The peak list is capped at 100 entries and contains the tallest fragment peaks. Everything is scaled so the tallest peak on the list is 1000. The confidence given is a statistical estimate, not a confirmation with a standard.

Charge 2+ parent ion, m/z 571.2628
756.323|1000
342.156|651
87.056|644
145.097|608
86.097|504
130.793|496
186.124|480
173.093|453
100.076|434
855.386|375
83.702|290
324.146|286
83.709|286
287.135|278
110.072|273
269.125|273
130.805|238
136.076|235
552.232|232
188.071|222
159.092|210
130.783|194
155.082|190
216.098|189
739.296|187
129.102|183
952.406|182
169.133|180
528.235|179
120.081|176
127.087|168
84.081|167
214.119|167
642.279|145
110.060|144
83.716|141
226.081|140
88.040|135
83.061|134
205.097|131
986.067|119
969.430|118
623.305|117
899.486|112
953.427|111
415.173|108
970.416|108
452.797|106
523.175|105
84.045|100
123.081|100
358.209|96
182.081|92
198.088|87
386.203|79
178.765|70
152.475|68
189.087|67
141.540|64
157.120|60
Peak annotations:
y1 +W: 205.10
y2 +H: 342.16
y3 +W: 528.24
y4 +N: 642.28
y5 +N: 756.32
y6 +V: 855.39
y7 +N: 969.43
b2 +AT: 173.09
b3 +N: 287.14
b4 +V: 386.20
y2-H2O: 324.15
y5-NH3: 739.30
y7-NH3: 952.41
b2-H2O: 155.08
b3-H2O: 269.13
a2: 145.10
a4: 358.21
int(NNW): 415.17
int(NNWH): 552.23
imm. N: 87.06
imm. H: 110.07
imm. W: 159.09
Call: ATNVNNWHW [0.99]
PTMs: none; Formula: C52H68N16O14; Calculated monoisotopic mass: 1140.5101 Da; Explained intensity: 50%; Bonds covered: 7 of 8; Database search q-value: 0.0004; Protein match: Activator of 90 kDa heat shock protein ATPase homolog 1 (AHSA1, O95433); Protein's organism: Homo sapiens

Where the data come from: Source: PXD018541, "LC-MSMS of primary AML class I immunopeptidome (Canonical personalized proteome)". Species of origin: Homo sapiens. Recorded for this sample: material: leukemic blasts; clinical group: acute myeloid leukemia; extract: MHC class I peptides. The workflow contained no protease digestion step. Acquisition was done on Q Exactive HF.